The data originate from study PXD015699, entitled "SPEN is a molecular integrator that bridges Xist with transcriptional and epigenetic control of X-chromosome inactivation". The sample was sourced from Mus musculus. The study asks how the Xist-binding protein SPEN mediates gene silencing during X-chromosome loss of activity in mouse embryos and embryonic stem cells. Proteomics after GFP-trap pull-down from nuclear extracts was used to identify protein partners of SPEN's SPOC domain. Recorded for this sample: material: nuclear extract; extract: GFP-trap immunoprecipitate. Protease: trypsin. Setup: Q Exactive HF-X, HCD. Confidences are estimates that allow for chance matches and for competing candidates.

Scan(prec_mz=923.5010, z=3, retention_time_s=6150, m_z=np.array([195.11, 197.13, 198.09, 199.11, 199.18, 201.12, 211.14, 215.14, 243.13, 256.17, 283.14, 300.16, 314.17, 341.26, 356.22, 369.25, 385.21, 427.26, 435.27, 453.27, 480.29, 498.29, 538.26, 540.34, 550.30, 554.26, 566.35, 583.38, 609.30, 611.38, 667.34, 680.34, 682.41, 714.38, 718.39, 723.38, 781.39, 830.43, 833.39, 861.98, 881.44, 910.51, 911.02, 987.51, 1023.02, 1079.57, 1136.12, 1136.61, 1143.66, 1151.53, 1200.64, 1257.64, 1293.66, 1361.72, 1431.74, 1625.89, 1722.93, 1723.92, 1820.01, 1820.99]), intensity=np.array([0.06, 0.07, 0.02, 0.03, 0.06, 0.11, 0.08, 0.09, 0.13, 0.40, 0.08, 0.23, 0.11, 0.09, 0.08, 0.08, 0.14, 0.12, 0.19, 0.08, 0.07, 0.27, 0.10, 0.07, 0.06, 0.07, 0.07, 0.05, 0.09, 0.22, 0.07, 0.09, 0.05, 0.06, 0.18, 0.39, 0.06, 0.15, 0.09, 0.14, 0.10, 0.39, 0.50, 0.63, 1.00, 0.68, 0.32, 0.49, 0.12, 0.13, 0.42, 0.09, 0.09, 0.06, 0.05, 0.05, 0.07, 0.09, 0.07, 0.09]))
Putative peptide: LAALELLASNIVDAQNSRPIEDLFR
Estimated probability: 90%
Mods: none
Chemical formula: C122H202N34O39
Mass error: -2.0 ppm
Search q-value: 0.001
Protein: Proline and serine-rich protein 1 (Proser1, Q5PRE5)
Protein positions: 84-108
Observed mass: 2767.481 Da
Identified fragments: 1023.02 y18^2, 1079.57 y19^2, 987.51 y17^2, 1136.61 y20^2 13C, 1200.64 y21^2, 256.17 b3, 723.38 y12^2, 1136.12 y20^2, 498.29 b5, 611.38 b6, 435.27 y3, 830.43 y14^2, 243.13 internal-LE, 427.26 internal-ALEL, 314.17 internal-ALE, 1723.92 b17, 341.26 a4, 215.14 internal-LE-CO, 369.25 b4, 211.14 internal-PI, 356.22 internal-LEL, 480.29 b5-H2O, 550.30 y4, 714.38 y12-H2O^2